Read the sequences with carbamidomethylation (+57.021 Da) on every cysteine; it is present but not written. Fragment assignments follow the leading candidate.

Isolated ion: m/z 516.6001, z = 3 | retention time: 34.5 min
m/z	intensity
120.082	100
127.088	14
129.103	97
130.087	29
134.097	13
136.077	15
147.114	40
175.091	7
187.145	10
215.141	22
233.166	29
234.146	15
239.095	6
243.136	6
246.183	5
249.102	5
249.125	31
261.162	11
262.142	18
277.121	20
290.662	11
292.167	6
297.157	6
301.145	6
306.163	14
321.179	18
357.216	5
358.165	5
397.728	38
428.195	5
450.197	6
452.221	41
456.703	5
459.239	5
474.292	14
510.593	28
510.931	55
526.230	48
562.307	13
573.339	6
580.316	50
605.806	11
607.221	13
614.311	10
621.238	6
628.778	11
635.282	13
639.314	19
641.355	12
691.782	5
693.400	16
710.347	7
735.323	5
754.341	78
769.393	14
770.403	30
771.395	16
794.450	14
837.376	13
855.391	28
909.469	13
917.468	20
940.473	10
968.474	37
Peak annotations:
ion	m/z
y1	147.114
y2	234.146
y3	321.179
y4	452.221
y5	580.316
y5 2+	290.662
y6	693.400
y7	794.450
y7 2+	397.728
y8	909.469
b4	526.230
b5	639.314
b6	754.341
b7	855.391
b7 2+	428.195
b8	968.474
b10 2+	614.311
y1-H2O	129.103
y1-NH3	130.087
y5-H2O	562.307
b7-H2O	837.376
a8	940.473
p-H2O 3+	510.593
internal TL-CO	187.145
internal TL	215.141
internal EI	243.136
internal EID	358.165
Peptide call: (pyro)-QREEIDTLKMSSK (almost certain, 99%)
Protein's organism: Homo sapiens
Order not shown by the fragments: Q1-E4

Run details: Species of origin: Homo sapiens. Protease for the digest: trypsin. The peptide ions were fragmented by HCD.